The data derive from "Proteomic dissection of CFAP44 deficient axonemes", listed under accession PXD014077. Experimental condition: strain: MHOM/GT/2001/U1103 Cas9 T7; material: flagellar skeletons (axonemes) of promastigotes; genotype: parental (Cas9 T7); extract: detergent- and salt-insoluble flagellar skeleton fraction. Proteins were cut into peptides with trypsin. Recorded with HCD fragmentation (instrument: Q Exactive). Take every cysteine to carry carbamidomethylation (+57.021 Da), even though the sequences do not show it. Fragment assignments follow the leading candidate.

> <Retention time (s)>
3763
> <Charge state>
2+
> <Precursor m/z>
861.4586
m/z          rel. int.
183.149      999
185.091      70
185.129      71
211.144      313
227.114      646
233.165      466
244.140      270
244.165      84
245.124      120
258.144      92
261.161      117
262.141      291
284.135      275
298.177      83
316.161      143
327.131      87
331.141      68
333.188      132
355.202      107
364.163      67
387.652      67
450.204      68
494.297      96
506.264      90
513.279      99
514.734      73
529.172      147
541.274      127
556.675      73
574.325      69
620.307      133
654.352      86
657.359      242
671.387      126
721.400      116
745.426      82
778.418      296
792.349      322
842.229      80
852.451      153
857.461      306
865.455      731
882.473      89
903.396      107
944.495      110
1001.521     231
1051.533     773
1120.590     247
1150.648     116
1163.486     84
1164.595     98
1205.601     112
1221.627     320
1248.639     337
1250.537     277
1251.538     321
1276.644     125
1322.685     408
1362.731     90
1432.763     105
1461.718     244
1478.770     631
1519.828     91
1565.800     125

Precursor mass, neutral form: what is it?
In daltons, 1720.903, from (m/z − 1.00728) × 2.

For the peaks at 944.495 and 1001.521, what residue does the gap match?
Spacing 57.026 -> glycine (G), residue mass 57.021.

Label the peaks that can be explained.
333.188 y3 | 574.325 y6 | 721.400 y7 | 778.418 y8 | 865.455 y9 | 1051.533 y10 | 1221.627 y12 | 1322.685 y13 | 1478.770 y15 | 244.140 b2 | 671.387 b7 | 857.461 b8 | 944.495 b9 | 1001.521 b10 | 1205.601 b12 | 1276.644 b13 | 245.124 y2-NH3 | 316.161 y3-NH3 | 227.114 b2-NH3 | 284.135 b3-NH3 | 541.274 b6-NH3 | 654.352 b7-NH3 | 852.451 p-H2O^2+ | 185.129 int. AL | 258.144 int. GVT | 331.141 int. WSG

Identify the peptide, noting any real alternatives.
SRGVTGLWSGFGALASR, 99%

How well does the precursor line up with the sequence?
Error +1.0 ppm vs. calculated m/z 861.4577.

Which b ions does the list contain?
b2, b7, b8, b9, b10, b12 and b13.